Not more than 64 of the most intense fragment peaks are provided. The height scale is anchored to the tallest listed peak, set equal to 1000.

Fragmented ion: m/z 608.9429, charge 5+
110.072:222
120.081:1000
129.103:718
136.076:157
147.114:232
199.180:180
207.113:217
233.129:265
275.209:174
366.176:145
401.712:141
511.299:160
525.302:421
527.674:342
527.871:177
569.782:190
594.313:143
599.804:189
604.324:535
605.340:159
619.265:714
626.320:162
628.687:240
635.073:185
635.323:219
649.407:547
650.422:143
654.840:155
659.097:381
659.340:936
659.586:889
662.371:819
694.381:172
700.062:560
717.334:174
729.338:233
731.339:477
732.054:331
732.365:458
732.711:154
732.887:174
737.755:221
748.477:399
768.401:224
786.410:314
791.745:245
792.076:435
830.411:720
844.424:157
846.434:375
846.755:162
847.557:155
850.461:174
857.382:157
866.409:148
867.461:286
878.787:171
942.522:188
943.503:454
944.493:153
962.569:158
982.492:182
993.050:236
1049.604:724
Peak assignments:
110.072  Imm-H
120.081  Imm-F
129.103  y1-H2O
147.114  y1
275.209  y2
366.176  b6 2+
525.302  y9 2+
605.340  precursor-H2O 5+
628.687  y17 3+
649.407  y5
662.371  y18 3+
700.062  y19 3+
731.339  b6
732.054  b20 3+
737.755  y20 3+
748.477  y6
786.410  y14 2+
830.411  b7
850.461  y15 2+
942.522  y17 2+
943.503  b8
962.569  y8
993.050  y18 2+
1049.604  y9
Best hit: INKDMEVLLTAIKHDNGVSDVVNFIKK [99%]
Modified residues: none
Precursor error: +11.6 ppm
Backbone bonds with an ion: 14 of 26
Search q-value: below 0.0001
Source protein: ATP/GTP-binding site motif A (P-loop):HypB/UreG, nucleotide-binding:Hydrogenase accessory protein HypB (MMP1520, Q6LX33)
Species: Methanococcus maripaludis

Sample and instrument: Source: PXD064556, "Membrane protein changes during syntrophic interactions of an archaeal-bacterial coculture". The study's record names Nitratidesulfovibrio vulgaris str. Hildenborough and Methanococcus maripaludis S2. Experimental condition: material: whole cells; medium: CCMA medium, anaerobic, 37 °C; time: stationary phase. Proteins were subjected to digestion with trypsin. Instrument: Orbitrap Exploris 480 (fragmentation by HCD).